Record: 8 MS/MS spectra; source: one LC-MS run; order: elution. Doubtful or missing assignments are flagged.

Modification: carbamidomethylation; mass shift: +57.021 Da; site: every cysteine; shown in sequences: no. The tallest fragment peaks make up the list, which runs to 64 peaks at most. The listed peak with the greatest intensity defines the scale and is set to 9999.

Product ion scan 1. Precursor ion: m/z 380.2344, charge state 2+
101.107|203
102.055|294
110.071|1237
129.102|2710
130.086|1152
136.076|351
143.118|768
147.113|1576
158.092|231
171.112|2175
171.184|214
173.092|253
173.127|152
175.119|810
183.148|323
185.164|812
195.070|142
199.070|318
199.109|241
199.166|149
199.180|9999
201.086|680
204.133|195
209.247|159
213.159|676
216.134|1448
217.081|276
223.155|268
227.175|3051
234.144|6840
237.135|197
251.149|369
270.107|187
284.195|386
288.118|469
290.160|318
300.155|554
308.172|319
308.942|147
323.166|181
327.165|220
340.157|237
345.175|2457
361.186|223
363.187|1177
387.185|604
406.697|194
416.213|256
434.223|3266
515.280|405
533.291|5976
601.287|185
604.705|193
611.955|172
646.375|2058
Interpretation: LLVAESK (fairly confident, 95%)
Mods: none | Molecular formula: C34H62N8O11 | Error: +0.6 ppm | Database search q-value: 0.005 | Protein: Uncharacterized protein (DASC09_062170, A0AAV5QXP7) | Observed mass: 758.454 Da | Order not shown by the fragments: none
Peak labels:
imm(K): 101.107
imm(E): 102.055
y1-H2O: 129.102
y1-NH3: 130.086
int VA-CO: 143.118
y1: 147.113
int VA: 171.112
int AE-CO: 173.092
int LV-CO: 185.164
int ES-H2O: 199.070
a2: 199.180
int AE: 201.086
int LV: 213.159
y2-H2O: 216.134
int ES: 217.081
b2: 227.175
y2: 234.144
int AES-H2O: 270.107
int LVA: 284.195
int AES: 288.118
int VAE: 300.155
y3-H2O: 345.175
y3: 363.187
int VAES: 387.185
y4-H2O: 416.213
y4: 434.223
y5-H2O: 515.280
y5: 533.291
y6: 646.375

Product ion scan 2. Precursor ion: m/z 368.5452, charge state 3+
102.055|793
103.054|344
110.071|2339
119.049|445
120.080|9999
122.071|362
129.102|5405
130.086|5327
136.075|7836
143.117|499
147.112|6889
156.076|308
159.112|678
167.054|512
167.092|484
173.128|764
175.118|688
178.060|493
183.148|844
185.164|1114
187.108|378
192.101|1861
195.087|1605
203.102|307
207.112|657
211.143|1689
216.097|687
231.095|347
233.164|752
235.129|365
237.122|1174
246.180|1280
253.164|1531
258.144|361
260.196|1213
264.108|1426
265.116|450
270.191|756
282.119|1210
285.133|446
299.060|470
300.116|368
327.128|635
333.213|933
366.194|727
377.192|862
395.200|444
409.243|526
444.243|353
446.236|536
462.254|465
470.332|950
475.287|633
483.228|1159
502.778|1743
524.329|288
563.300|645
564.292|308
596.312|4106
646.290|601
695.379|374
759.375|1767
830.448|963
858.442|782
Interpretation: VLRPNDYVK (fairly confident, 85%)
Mods: none | Molecular formula: C50H82N14O14 | Error: +0.3 ppm | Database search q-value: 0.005 | Protein: Xdj1 protein (DASC09_054490, A0AAV5QTS5) | Observed mass: 1102.614 Da | Order not shown by the fragments: R3-D6
Peak labels:
y1-H2O: 129.102
y1-NH3: 130.086
imm(Y): 136.075
y1: 147.112
a2: 185.164
y2: 246.180
int PND: 327.128
y3: 409.243
y7^2: 446.236
int RPND: 483.228
y8^2: 502.778
b6: 695.379
a7: 830.448
b7: 858.442

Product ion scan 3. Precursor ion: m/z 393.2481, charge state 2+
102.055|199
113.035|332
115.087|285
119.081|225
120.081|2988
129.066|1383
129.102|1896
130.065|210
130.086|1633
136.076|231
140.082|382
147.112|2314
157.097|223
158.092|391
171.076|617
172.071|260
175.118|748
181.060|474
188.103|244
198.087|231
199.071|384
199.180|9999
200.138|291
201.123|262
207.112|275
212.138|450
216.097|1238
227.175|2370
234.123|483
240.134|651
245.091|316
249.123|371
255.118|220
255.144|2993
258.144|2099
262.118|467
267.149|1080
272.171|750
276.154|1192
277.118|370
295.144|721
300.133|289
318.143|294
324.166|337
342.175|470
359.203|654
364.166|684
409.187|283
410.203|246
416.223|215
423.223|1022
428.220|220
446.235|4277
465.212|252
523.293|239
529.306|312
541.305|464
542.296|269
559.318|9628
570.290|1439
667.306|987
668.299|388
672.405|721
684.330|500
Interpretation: LIISSPR (confident, 98%)
Mods: none | Molecular formula: C35H64N10O10 | Error: +1.2 ppm | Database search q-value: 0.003 | Protein: Sedoheptulose-bisphosphatase (DASC09_021850, A0AAV5QK36) | Observed mass: 784.482 Da | Order not shown by the fragments: none
Peak labels:
y1-NH3: 158.092
y1: 175.118
a2: 199.180
int IS: 201.123
b2: 227.175
y2-NH3: 255.144
y2: 272.171
y3-NH3: 342.175
y3: 359.203
y4-H2O: 428.220
y4: 446.235
y5-H2O: 541.305
y5-NH3: 542.296
y5: 559.318
y6: 672.405

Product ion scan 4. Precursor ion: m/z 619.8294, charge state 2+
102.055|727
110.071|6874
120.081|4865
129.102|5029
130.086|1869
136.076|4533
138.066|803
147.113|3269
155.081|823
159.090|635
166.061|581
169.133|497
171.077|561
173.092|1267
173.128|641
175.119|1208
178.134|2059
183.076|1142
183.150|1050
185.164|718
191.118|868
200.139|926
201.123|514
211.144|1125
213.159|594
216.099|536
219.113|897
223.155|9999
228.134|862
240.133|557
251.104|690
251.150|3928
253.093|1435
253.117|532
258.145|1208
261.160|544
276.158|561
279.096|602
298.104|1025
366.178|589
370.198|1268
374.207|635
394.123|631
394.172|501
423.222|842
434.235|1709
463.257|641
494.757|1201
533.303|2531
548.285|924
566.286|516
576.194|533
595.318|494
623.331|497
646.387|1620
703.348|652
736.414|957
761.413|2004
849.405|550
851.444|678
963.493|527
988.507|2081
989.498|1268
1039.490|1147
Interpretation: HIHDLSLFEK (confident, 99%)
Mods: none | Molecular formula: C57H87N15O16 | Error: -1.0 ppm | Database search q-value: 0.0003 | Protein: Endoplasmic reticulum-Golgi intermediate compartment protein (DASC09_025650, A0AAV5QLM5) | Observed mass: 1237.644 Da | Order not shown by the fragments: H1-I2
Peak labels:
imm(E): 102.055
imm(H): 110.071
imm(F): 120.081
y1-H2O: 129.102
y1-NH3: 130.086
y1: 147.113
int LS-CO: 173.128
int LS: 201.123
a2: 223.155
b2: 251.150
int HD: 253.093
y2-H2O: 258.145
int LF: 261.160
y2: 276.158
int IHD: 366.178
b3-H2O: 370.198
y3: 423.222
y8^2: 494.757
y5: 623.331
b6: 703.348
y6: 736.414
y7: 851.444
b8: 963.493
y8: 988.507

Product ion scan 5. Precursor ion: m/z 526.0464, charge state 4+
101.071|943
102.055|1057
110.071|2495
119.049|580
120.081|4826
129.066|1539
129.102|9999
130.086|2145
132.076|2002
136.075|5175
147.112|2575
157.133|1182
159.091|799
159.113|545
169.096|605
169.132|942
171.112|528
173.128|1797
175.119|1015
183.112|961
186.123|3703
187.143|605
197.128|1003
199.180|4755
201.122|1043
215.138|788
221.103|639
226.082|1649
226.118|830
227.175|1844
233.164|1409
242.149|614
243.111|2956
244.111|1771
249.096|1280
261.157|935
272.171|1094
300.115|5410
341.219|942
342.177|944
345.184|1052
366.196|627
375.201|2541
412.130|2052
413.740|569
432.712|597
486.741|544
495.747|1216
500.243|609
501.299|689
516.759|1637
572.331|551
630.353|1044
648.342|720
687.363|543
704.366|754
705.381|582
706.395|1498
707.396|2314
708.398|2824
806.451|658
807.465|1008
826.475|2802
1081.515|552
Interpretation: LNKYESIELGKPVLQQNK (fairly confident, 85%)
Mods: none | Molecular formula: C94H157N25O29 | Error: -0.7 ppm | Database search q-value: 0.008 | Protein: Clathrin heavy chain (DASC09_028670, A0AAV5QLW8) | Observed mass: 2100.156 Da | Order not shown by the fragments: L1-E5, S6-K11, P12-V13, L14-Q16
Peak labels:
imm(Q): 101.071
imm(E): 102.055
y1-H2O: 129.102
y1-NH3: 130.086
imm(Y): 136.075
y1: 147.112
y2: 261.157
y7^2: 413.740
y4-NH3: 500.243
y5: 630.353
b5: 648.342
y7: 826.475

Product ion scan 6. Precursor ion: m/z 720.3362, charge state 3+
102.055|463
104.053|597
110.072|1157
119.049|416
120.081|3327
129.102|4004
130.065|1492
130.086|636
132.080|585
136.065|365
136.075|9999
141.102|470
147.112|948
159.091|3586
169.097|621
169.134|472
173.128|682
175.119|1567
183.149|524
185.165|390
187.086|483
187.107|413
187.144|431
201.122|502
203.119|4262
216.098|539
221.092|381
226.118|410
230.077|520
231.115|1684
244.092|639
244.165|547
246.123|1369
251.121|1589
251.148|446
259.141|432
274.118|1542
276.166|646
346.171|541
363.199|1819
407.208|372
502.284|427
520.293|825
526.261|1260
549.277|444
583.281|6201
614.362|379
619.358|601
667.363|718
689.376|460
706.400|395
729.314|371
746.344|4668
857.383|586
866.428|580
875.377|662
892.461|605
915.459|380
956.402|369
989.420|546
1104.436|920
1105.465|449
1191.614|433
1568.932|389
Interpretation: none found
Observed mass: 2157.987 Da

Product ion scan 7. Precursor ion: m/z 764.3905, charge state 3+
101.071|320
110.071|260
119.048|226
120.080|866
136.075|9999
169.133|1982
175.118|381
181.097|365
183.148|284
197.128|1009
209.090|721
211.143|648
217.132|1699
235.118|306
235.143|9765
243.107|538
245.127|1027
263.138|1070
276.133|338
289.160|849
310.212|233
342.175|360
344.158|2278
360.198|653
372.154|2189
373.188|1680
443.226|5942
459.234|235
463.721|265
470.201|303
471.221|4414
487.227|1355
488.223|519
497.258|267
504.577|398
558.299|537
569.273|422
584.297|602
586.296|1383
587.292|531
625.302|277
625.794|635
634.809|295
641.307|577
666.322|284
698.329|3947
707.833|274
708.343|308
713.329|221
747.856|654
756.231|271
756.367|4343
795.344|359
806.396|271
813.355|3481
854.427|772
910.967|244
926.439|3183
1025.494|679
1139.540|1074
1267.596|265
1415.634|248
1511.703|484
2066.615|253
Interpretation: unassigned
Observed mass: 2290.150 Da

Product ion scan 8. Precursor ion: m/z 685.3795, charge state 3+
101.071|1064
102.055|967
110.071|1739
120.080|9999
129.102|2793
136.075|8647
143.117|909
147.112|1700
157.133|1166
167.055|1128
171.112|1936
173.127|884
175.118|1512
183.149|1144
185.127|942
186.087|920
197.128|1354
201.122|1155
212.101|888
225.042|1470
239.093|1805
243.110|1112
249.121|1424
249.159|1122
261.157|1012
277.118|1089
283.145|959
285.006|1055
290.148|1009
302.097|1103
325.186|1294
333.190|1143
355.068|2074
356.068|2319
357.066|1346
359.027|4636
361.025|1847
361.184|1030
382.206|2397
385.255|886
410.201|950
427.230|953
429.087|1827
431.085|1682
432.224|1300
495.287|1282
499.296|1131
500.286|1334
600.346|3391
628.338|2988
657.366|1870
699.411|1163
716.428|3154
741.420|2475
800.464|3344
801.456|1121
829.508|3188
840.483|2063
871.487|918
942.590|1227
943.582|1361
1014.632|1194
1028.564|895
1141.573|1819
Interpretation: no peptide assigned
Observed mass: 2053.117 Da

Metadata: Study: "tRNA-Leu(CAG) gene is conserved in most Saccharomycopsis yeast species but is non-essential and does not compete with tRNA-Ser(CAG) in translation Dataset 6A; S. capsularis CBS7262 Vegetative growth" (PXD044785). The sample was prepared from Saccharomycopsis capsularis. Sample details: strain: CBS7262; material: cells; time: vegetative growth, 3 days; medium: YPD agar. Peptides were produced with trypsin as the protease. Fragmentation was carried out by HCD, with Q Exactive as the instrument.